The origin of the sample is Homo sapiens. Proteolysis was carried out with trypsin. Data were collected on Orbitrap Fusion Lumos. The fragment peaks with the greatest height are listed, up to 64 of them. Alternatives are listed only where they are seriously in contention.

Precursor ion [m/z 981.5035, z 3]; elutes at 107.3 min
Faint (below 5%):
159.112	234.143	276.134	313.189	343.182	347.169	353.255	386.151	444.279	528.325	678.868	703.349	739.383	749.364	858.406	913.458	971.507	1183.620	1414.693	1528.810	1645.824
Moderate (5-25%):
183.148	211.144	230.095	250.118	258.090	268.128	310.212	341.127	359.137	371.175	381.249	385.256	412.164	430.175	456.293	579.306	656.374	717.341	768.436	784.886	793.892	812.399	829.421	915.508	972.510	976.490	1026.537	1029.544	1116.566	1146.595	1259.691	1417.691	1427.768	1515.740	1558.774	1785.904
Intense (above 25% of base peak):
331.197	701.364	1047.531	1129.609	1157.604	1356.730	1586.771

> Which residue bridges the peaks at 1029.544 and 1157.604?
The gap amounts to 128.060; the matching residue is glutamine (Q) at residue mass 128.059.

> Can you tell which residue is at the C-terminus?
Lysine, written K.

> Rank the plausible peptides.
SVLRPSQFGGQPC[Carbamidomethyl]TAPLVAFQPC[Carbamidomethyl]IPSK - secure, 99%

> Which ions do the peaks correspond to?
a2 = 159.112, int PL-CO = 183.148, int PL = 211.144, int PC[Carbamidomethyl]-CO = 230.095, y2 = 234.143, int PC[Carbamidomethyl] = 258.090, int QF = 276.134, int PLV = 310.212, y3-H2O = 313.189, y3 = 331.197, int PC[Carbamidomethyl]T-H2O = 341.127, int AFQ = 347.169, int PC[Carbamidomethyl]T = 359.137, int PC[Carbamidomethyl]I = 371.175, int APLV = 381.249, int QPC[Carbamidomethyl] = 386.151, int PC[Carbamidomethyl]TA = 430.175, y4 = 444.279, b4 = 456.293, b11^2+ = 579.306, int PLVAFQ = 656.374, y12^2+ = 678.868, y6 = 701.364, b14-H2O^2+ = 749.364, b7 = 768.436, b15-H2O^2+ = 784.886, b15^2+ = 793.892, y7-NH3 = 812.399, y7 = 829.421, b8 = 915.508, y8 = 976.490, b10 = 1029.544, y9 = 1047.531, a11 = 1129.609, y10 = 1146.595, b11 = 1157.604, y11 = 1259.691, y12 = 1356.730, b13 = 1414.693, y13 = 1427.768, b14 = 1515.740, y14 = 1528.810, a15 = 1558.774, b15 = 1586.771, y16 = 1785.904